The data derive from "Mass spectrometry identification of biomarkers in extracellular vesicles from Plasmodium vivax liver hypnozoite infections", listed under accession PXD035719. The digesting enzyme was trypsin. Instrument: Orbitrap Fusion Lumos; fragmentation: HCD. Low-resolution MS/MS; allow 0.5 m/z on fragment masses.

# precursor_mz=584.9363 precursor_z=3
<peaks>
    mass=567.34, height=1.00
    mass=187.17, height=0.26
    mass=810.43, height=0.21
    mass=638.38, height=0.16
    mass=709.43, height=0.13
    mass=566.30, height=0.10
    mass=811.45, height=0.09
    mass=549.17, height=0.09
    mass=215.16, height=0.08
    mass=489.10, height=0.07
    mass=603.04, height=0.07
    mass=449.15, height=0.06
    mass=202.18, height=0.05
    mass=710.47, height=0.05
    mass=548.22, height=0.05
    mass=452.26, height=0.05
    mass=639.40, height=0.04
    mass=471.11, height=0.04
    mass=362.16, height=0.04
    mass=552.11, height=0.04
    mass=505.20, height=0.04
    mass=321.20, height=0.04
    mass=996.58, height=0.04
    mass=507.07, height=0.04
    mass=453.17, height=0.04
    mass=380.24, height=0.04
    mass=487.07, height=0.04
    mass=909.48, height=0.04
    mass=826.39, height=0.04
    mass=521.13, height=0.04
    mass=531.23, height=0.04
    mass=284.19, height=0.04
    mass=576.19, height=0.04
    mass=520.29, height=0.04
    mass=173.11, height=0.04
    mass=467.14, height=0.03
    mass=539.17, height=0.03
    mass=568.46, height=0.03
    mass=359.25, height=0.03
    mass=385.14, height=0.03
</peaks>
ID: DVYSEYSVTAADFASK
How sure: secure
Other possibilities: n/a
Calculated mass: 1751.7890 Da
Precursor mass error: -1.1 ppm
Cleavages seen: 8 of 15
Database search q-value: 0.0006
Peak annotations:
y4	452.26
y5	567.34
y5(2+)	284.19
y6	638.38
y7	709.43
y8	810.43
y9	909.48
y10	996.58
b2	215.16
b5-H2O	576.19
b7-H2O	826.39
a2	187.17
a5	566.30
y5 13C	568.46
y6 13C	639.40
y7 13C	710.47
y8 13C	811.45